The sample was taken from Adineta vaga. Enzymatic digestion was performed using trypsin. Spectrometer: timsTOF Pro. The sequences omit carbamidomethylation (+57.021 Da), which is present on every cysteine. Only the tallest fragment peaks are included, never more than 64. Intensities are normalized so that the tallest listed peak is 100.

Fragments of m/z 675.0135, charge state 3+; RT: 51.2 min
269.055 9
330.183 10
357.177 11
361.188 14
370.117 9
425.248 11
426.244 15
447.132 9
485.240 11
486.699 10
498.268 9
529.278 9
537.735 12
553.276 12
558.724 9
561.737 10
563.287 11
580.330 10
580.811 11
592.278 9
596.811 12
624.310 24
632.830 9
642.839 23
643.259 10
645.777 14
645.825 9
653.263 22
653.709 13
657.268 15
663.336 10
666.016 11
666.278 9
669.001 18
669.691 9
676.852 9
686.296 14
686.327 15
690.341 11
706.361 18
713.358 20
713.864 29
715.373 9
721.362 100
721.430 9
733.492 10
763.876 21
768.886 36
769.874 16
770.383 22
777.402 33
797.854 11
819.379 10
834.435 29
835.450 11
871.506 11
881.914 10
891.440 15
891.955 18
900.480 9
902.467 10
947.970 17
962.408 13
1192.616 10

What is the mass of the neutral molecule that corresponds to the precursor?
First m/z − 1.00728, then × 3: 2022.019 Da.

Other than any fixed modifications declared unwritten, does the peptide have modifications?
No.

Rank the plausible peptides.
QLDLQYAGDGKLPAYNTR
Assignment confidence: 0.99
Competing matches: none in contention

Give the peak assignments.
* 553.276 = y4
* 624.310 = y5 +A
* 721.362 = y6 +P
* 361.188 = y6²⁺
* 834.435 = y7 +L
* 713.358 = y13²⁺
* 777.402 = y14²⁺ +Q
* 891.440 = y16²⁺ +DL
* 947.970 = y17²⁺ +L
* 357.177 = b3 +QLD
* 768.886 = y14-NH3²⁺
* 642.839 = b12-H2O²⁺
* 669.001 = precursor-H2O³⁺
* 713.864 = y13²⁺ isotope

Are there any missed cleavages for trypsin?
The peptide has 1, after K11.